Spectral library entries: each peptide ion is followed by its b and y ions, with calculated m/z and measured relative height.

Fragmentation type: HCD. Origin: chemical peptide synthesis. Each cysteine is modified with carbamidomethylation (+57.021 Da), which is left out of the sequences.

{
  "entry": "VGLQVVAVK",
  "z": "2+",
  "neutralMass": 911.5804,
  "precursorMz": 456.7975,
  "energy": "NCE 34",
  "peaks": {"147.113": [33, "y1"], "157.097": [30, "b2"], "246.181": [28, "y2"], "270.181": [32, "b3"], "317.218": [52, "y3"], "322.211": [1, "y6(2+)"], "378.753": [3, "y7(2+)"], "398.240": [56, "b4"], "416.287": [48, "y4"], "497.308": [27, "b5"], "515.355": [60, "y5"], "596.377": [2, "b6"], "643.414": [56, "y6"], "667.414": [10, "b7"], "756.498": [24, "y7"], "813.519": [100, "y8"]}
}

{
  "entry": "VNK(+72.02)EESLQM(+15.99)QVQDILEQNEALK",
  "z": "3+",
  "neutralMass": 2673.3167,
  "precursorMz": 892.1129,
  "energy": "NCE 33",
  "peaks": {"147.113": [39, "y1"], "214.119": [12, "b2"], "260.197": [23, "y2"], "331.234": [17, "y3"], "414.235": [55, "b3"], "460.277": [9, "y4"], "543.277": [14, "b4"], "574.269": [17, "b9(2+)"], "574.320": [28, "y5"], "638.298": [14, "b10(2+)"], "672.320": [12, "b5"], "702.378": [33, "y6"], "759.352": [15, "b6"], "831.421": [65, "y7"], "872.436": [13, "b7"], "944.505": [100, "y8"], "1000.495": [17, "b8"], "1057.589": [38, "y9"], "1172.616": [53, "y10"], "1300.674": [64, "y11"], "1399.743": [18, "y12"]}
}

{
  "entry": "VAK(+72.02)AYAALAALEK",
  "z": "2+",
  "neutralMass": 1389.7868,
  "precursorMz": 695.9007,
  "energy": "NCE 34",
  "peaks": {"147.113": [9, "y1"], "171.113": [17, "b2"], "276.155": [8, "y2"], "371.229": [93, "b3"], "389.239": [18, "y3"], "442.266": [13, "b4"], "460.277": [26, "y4"], "531.314": [23, "y5"], "605.329": [2, "b5"], "610.848": [5, "y11(2+)"], "644.398": [17, "y6"], "676.366": [3, "b6"], "715.435": [37, "y7"], "747.404": [4, "b7"], "786.472": [55, "y8"], "931.525": [2, "b9"], "949.535": [84, "y9"], "1020.572": [100, "y10"], "1220.688": [18, "y11"], "1291.726": [5, "y12"]}
}

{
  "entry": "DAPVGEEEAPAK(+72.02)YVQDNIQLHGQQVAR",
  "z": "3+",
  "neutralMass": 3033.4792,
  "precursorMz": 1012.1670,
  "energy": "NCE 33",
  "peaks": {"175.119": [100, "y1"], "187.071": [31, "b2"], "246.156": [29, "y2"], "284.124": [46, "b3"], "383.193": [52, "b4"], "473.283": [28, "y4"], "658.363": [81, "y6"], "795.422": [54, "y7"], "908.506": [42, "y8"], "1036.565": [53, "y9"], "1069.061": [34, "y18(2+)"], "1506.777": [30, "y13"], "1605.846": [41, "y14"]}
}

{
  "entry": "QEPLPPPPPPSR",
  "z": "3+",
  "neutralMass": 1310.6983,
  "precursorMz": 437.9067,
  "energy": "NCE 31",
  "peaks": {"175.119": [81, "y1"], "262.151": [8, "y2"], "277.158": [5, "y5(2+)"], "325.685": [40, "y6(2+)"], "355.161": [28, "b3"], "359.204": [7, "y3"], "374.211": [30, "y7(2+)"], "422.737": [6, "y8(2+)"], "456.257": [61, "y4"], "468.245": [80, "b4"], "553.309": [100, "y5"], "565.298": [36, "b5"], "592.327": [5, "y11(2+)"], "650.362": [82, "y6"], "662.351": [18, "b6"], "747.415": [19, "y7"]}
}

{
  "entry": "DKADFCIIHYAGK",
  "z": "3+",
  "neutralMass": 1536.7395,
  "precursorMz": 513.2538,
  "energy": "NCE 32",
  "peaks": {"147.113": [66, "y1"], "204.134": [57, "y2"], "244.129": [39, "b2"], "275.171": [56, "y3"], "288.150": [37, "y5(2+)"], "315.166": [20, "b3"], "344.692": [15, "y6(2+)"], "369.150": [3, "b6(2+)"], "401.235": [4, "y7(2+)"], "430.193": [19, "b4"], "438.235": [78, "y4"], "481.250": [19, "y8(2+)"], "550.763": [11, "b9(2+)"], "554.784": [28, "y9(2+)"], "575.294": [100, "y5"], "577.262": [21, "b5"], "612.298": [17, "y10(2+)"], "632.295": [9, "b10(2+)"], "647.816": [43, "y11(2+)"], "667.814": [1, "b11(2+)"], "688.378": [82, "y6"], "696.324": [1, "b12(2+)"], "711.864": [1, "y12(2+)"], "737.292": [31, "b6"], "801.462": [48, "y7"], "850.376": [13, "b7"], "961.492": [35, "y8"], "963.460": [9, "b8"], "1100.519": [2, "b9"], "1108.561": [6, "y9"], "1223.588": [2, "y10"]}
}

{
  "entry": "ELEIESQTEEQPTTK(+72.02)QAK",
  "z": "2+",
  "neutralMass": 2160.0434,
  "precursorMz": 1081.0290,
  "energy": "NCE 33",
  "peaks": {"147.113": [7, "y1"], "218.150": [11, "y2"], "243.134": [47, "b2"], "346.208": [16, "y3"], "372.177": [53, "b3"], "485.261": [11, "b4"], "546.325": [23, "y4"], "647.372": [20, "y5"], "748.420": [6, "y6"], "845.473": [100, "y7"], "973.531": [10, "y8"], "1102.574": [19, "y9"], "1231.616": [17, "y10"], "1332.664": [28, "y11"], "1547.755": [22, "y13"], "1676.797": [9, "y14"]}
}